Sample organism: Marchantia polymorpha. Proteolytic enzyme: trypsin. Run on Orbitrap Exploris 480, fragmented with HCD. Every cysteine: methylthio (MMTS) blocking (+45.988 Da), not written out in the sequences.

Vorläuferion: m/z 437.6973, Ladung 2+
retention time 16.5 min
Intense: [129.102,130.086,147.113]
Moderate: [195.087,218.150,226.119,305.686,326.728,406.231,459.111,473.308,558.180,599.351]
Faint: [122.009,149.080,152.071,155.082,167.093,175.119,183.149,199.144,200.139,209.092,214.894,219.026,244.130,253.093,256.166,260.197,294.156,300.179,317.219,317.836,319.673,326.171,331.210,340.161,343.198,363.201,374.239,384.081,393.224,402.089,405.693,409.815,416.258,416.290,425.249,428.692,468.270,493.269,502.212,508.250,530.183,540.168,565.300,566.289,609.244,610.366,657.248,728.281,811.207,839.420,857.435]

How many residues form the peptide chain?
The peptide is 8 residues long.

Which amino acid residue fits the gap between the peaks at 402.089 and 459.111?
Subtraction gives 57.022, which matches the residue mass of glycine (G) (57.021).

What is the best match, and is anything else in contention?
CDHGVVAK
Assignment confidence: confident

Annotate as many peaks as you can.
147.113	y1
218.150	y2
317.219	y3
416.290	y4
473.308	y5
610.366	y6
305.686	y6^2
363.201	y7^2
402.089	b3
459.111	b4
558.180	b5
657.248	b6
728.281	b7
129.102	y1-H2O
130.086	y1-NH3
200.139	y2-H2O
384.081	b3-H2O
540.168	b5-H2O
122.009	a1
530.183	a5
428.692	prec-H2O^2
167.093	int HG-CO
195.087	int HG
199.144	int VV
253.093	int DH
256.166	int GVV
294.156	int HGV
393.224	int HGVV

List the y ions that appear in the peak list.
y1, y2, y3, y4, y5, y6 and y7.

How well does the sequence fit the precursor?
Since the calculated m/z is 437.6991, the error works out to -4.2 ppm.

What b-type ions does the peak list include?
b3, b4, b5, b6 and b7.